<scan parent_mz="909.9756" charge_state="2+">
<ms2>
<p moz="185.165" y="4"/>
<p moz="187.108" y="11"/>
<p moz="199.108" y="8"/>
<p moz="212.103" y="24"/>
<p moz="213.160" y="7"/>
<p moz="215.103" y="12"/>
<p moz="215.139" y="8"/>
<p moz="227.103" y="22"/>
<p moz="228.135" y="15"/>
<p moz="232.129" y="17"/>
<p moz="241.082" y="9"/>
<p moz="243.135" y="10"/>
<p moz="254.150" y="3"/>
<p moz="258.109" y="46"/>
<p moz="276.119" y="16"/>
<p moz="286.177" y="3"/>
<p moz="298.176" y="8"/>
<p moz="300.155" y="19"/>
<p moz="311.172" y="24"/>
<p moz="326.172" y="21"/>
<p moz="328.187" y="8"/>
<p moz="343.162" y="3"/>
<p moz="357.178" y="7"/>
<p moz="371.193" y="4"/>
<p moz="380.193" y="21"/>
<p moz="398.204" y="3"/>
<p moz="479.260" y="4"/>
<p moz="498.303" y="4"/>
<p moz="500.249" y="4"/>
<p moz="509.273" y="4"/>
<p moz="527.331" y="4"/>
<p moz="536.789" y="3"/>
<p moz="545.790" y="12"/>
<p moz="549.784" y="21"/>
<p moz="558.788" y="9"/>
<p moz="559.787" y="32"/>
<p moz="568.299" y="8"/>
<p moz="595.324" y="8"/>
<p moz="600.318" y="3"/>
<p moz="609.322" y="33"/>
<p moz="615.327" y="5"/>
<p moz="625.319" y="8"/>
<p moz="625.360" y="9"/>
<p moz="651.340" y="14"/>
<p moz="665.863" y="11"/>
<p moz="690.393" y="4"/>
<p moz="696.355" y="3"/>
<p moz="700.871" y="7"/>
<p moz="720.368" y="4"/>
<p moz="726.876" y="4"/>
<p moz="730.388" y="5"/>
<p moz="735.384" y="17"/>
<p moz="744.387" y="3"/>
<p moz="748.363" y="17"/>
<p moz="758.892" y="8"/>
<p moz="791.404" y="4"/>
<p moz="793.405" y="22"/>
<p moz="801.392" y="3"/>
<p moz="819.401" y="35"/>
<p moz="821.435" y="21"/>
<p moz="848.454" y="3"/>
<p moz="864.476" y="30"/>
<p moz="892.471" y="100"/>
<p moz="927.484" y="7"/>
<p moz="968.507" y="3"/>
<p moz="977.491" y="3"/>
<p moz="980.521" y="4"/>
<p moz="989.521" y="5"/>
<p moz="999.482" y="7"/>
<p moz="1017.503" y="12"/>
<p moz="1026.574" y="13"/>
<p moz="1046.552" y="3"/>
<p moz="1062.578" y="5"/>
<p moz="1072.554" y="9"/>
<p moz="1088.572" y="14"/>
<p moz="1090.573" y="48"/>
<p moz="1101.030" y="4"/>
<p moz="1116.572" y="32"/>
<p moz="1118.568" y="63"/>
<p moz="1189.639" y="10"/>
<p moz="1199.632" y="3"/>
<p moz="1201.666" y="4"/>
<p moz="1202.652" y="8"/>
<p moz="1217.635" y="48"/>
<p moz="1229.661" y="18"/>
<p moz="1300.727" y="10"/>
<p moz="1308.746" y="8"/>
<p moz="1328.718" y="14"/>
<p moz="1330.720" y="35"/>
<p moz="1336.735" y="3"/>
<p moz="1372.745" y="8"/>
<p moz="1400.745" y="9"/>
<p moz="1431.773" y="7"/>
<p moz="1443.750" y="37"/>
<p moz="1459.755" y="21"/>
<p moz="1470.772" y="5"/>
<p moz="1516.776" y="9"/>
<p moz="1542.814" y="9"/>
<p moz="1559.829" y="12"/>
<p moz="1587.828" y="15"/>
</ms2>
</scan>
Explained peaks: y2-NH3 215.10, int. GAV 228.14, y2 232.13, int. EGA 258.11, int. LEG 300.16, int. PEV 326.17, y4-NH3 343.16, int. EGAV 357.18, int. LEGA 371.19, b5 527.33, b10++ 559.79, int. PEVLE 568.30, b11-H2O++ 600.32, b11++ 609.32, int. PEVLEG 625.32, b12++ 665.86, b6 690.39, b13++ 730.39, b14++ 758.89, b7 821.44, a8 864.48, b8 892.47, y9 927.48, b9 989.52, a10 1090.57, b10 1118.57, a11 1189.64, b11-H2O 1199.63, b11 1217.64, b12 1330.72, a13 1431.77, b13 1459.76, b14 1516.78, a15 1559.83, b15 1587.83
Interpretation: VGTIRYMAPEVLEGAVN
Estimated confidence: 0.99
Could also be: none
Mods: none
Chemical formula: C80H131N21O25S
Mass error: +1.1 ppm
Matched intensity: 52%
Backbone bonds with an ion: 11 of 16

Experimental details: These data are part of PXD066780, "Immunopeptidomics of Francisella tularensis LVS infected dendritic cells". Prep note: protease digestion skipped. Instrument = Q Exactive.